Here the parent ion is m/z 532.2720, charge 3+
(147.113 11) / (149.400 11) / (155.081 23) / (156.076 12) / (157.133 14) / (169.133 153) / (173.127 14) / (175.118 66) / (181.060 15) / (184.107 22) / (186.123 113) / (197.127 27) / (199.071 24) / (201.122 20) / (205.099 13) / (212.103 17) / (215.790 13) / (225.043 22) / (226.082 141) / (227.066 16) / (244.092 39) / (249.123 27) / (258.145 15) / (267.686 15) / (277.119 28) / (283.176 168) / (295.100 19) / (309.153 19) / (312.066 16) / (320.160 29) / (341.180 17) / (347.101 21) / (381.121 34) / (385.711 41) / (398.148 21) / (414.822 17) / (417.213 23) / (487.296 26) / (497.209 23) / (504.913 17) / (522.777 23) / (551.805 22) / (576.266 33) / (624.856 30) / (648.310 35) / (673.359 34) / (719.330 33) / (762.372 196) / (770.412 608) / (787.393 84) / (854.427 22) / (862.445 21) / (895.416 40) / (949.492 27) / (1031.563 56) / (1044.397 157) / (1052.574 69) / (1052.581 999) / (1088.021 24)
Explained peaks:
175.12,y1
487.30,y5
673.36,y7
770.41,y8
385.71,y8++
1052.58,y11
624.86,y13++
244.09,b2
347.10,b3
226.08,b2-H2O
227.07,b2-NH3
155.08,internal PG
169.13,internal PV-CO
186.12,internal GK
197.13,internal PV
283.18,internal PGK
Sequences that fit: {"ENCPVPGKPGEAVAAR": "highly likely"}
Share of listed intensity explained: 65% | Backbone bonds with an ion: 7 of 15 | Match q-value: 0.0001 | Taxon: Homo sapiens | Neutral mass: 1593.794 Da

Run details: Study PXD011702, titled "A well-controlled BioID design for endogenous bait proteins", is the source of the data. Material from Homo sapiens was analysed. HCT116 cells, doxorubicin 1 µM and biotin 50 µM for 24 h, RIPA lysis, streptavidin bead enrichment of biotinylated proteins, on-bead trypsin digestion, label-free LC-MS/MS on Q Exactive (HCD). Sample details: strain: HCT116; material: cells; treatment: doxorubicin and biotin; dose: doxorubicin 1 µM; biotin 50 µM; time: 24 h; medium: McCoy's 5A with dialyzed FBS; extract: streptavidin enrichment of biotinylated proteins. Enzyme: trypsin. Instrument = Q Exactive. Fragment peaks have been charge-reduced to 1+ wherever their charge could be determined.